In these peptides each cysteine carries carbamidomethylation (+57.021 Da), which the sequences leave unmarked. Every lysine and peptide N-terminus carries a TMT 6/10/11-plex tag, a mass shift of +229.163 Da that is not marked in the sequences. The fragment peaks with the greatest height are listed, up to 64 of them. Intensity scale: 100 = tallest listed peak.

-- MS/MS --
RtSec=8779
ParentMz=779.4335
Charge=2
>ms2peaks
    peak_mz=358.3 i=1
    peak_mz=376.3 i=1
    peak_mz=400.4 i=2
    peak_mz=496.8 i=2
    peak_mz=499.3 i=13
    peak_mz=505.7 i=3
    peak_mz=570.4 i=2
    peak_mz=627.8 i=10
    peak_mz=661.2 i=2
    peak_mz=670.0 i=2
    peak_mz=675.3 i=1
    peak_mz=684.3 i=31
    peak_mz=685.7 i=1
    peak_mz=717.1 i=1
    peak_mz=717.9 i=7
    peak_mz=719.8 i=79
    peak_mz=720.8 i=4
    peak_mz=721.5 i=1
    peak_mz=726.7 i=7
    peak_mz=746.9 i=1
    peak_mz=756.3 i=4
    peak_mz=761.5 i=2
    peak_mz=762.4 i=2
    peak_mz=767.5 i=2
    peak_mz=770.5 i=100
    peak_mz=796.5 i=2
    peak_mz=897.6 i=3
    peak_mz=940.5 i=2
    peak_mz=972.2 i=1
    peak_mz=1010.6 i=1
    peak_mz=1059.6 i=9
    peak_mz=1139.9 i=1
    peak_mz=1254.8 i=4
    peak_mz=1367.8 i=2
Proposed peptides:
1) GLVPEATLEDLAT: 0.99
Mods: only the fixed ones
Elemental formula: C66[13C]4H117N14[15N]O24
Mass error: +1.5 ppm
Bond coverage: 6 of 12
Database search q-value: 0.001
Precursor neutral mass: 1556.852 Da
Fragment ions:
1059.6: y10
499.3: b3
796.5: b6
897.6: b7
1010.6: b8
1254.8: b10
1367.8: b11
770.5: precursor-H2O++

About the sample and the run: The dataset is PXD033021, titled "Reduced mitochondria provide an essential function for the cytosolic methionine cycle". The sample was obtained from Paratrimastix pyriformis. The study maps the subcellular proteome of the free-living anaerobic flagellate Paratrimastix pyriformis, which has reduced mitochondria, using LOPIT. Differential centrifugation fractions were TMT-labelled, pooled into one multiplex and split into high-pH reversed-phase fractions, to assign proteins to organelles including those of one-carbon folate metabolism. Sample conditions: material: cells; tmt channels: differential centrifugation subcellular fractions (LOPIT). Proteins were cut into peptides with trypsin. The mass spectrometer used was Orbitrap Fusion, with CID as the fragmentation method. Low-resolution MS/MS; allow 0.5 m/z on fragment masses.